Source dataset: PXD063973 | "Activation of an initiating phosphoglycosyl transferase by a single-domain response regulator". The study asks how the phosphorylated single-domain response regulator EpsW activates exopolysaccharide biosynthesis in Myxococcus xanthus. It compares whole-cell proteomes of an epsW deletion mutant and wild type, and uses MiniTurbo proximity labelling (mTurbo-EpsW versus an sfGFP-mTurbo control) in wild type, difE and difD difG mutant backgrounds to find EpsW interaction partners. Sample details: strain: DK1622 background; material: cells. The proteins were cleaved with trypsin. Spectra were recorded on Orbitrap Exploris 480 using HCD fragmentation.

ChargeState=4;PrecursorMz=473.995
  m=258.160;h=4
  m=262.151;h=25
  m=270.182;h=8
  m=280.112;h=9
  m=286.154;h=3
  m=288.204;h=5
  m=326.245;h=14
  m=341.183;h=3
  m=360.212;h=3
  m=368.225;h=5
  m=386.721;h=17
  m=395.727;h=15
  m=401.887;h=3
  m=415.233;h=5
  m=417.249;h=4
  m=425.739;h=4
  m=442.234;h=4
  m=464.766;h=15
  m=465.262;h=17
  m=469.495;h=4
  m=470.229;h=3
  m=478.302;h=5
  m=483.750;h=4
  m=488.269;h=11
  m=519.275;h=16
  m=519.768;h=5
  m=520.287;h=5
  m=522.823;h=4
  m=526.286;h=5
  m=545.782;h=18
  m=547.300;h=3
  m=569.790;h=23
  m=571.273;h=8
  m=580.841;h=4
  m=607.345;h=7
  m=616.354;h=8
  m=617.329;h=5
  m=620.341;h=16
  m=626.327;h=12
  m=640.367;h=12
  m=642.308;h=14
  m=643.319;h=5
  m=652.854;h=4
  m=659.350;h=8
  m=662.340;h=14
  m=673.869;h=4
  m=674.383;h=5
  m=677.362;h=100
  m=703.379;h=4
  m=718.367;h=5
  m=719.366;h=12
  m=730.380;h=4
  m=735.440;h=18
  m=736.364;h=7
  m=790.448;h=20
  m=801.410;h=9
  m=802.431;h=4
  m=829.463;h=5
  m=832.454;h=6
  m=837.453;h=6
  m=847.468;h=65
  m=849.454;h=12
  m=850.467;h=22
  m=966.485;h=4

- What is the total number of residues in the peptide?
  Residues: 16.

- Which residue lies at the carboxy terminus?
  That is arginine (R).

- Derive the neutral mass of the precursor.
  Applying (m/z − 1.00728) × 4 yields 1891.951 Da.

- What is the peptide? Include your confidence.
  KPDTEALTAEYEKELR (almost certain)

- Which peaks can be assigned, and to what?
  y2 = 288.204 | b3 = 341.183 | y3 = 417.249 | b4 = 442.234 | prec-H2O++++ = 469.495 | y7++ = 483.750 | y8++ = 519.275 | b10-H2O++ = 519.768 | y9++ = 569.790 | b5 = 571.273 | y10-H2O++ = 617.329 | y10++ = 626.327 | b6 = 642.308 | y11-H2O++ = 652.854 | y5 = 674.383 | y6 = 837.453 | y7 = 966.485
Another precursor seems to contribute: VGIGTFQPK, charge 2, m/z 473.77; its peaks: b3 = 270.182 | y5 = 620.341 | y6 = 677.362 | b7 = 703.379 | y7 = 790.448 | y8 = 847.468